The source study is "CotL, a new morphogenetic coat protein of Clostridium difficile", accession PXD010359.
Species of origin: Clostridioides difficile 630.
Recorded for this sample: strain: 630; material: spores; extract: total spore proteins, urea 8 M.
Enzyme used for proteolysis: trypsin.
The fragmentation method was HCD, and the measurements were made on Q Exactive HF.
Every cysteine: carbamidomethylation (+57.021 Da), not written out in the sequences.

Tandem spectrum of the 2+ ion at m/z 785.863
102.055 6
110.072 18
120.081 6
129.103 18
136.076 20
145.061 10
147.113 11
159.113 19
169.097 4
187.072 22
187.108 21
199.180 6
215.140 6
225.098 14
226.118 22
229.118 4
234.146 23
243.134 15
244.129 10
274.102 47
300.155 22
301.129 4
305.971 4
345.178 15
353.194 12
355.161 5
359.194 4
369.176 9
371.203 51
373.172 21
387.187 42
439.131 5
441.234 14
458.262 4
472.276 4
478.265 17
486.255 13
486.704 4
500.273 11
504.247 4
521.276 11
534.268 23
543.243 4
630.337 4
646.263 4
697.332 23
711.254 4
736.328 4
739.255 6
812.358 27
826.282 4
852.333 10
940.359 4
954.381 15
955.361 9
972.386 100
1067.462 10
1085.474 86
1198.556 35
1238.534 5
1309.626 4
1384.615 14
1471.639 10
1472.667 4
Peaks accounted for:
147.113,y1 +K
234.146,y2 +S
371.203,y3 +H
534.268,y4 +Y
697.332,y5 +Y
812.358,y6 +D
972.386,y7 +C
486.704,y7^2
1085.474,y8 +L
543.243,y8^2
1198.556,y9 +L
1384.615,y11 +GE
1471.639,y12 +S
736.328,y12^2
187.108,b2 +VS
244.129,b3 +G
373.172,b4 +E
486.255,b5 +L
129.103,y1-H2O
353.194,y3-H2O
954.381,y7-H2O
955.361,y7-NH3
1067.462,y8-H2O
169.097,b2-H2O
226.118,b3-H2O
355.161,b4-H2O
159.113,a2
345.178,a4
458.262,a5
145.061,internal SG
187.072,internal GE
215.140,internal EL-CO
225.098,internal HS
243.134,internal EL
274.102,internal SGE
300.155,internal GEL
301.129,internal YH
387.187,internal SGEL
439.131,internal CDY
102.055,immonium E
110.072,immonium H
136.076,immonium Y
Potential peptides:
  VSGELLCDYYHSK, 99%
Modifications: only the fixed ones; Formula: C69H103N17O23S; Calculated mass: 1569.7133 Da; Explained intensity: 85%; Backbone bonds with an ion: 12 of 12; Source protein: L-threonine 3-dehydrogenase (CD630_17920, Q187A2); Observed mass: 1569.711 Da; Stretches of unproven order: none